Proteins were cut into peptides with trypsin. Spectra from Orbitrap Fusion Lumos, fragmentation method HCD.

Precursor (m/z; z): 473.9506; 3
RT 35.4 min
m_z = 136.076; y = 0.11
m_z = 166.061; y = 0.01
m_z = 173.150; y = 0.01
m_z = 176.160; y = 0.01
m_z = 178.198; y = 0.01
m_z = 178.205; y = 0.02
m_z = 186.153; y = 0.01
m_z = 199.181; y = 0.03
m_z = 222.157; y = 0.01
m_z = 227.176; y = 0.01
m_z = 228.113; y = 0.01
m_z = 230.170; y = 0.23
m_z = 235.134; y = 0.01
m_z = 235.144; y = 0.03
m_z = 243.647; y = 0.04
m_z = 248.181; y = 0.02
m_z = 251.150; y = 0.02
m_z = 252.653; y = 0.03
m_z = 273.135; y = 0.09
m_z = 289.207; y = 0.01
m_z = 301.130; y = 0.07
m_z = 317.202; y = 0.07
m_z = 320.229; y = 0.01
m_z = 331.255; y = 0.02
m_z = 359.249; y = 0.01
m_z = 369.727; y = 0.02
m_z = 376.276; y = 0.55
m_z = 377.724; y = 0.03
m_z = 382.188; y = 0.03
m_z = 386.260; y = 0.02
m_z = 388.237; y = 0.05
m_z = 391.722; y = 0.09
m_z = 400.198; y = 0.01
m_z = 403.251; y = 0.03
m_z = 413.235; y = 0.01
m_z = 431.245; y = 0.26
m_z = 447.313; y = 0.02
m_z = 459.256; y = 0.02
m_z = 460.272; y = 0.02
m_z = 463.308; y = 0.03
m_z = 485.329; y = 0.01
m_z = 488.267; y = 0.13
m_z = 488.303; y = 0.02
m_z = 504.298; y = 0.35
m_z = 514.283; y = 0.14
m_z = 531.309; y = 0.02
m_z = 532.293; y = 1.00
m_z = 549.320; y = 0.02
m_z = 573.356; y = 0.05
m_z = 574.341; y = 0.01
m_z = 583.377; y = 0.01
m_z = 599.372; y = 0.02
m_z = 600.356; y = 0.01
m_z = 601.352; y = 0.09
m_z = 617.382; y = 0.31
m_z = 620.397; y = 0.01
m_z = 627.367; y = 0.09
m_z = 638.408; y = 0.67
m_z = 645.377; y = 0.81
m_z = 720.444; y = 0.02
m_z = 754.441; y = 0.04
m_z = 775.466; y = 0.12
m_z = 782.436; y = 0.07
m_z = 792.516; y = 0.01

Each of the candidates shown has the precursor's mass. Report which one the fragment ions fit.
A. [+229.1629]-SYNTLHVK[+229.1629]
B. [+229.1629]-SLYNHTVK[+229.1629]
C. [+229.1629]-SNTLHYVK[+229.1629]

Answer: C
Matched b and y ion counts: 2 for A, 2 for B and 10 for C.

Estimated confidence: near certain, 99%
Peaks accounted for: imm(Y) 136.076 | tag ion 230.170 | int. LH 251.150 | int. HY-CO 273.135 | a1 289.207 | int. HY 301.130 | b1 317.202 | y1-NH3 359.249 | y1 376.276 | y4++ 388.237 | b5++ 391.722 | int. HYV 400.198 | a2 403.251 | b2-H2O 413.235 | b2 431.245 | a3 504.298 | b3-H2O 514.283 | b3 532.293 | a4 617.382 | y3-H2O 620.397 | b4-H2O 627.367 | y3 638.408 | b4 645.377 | a5 754.441 | y4 775.466 | b5 782.436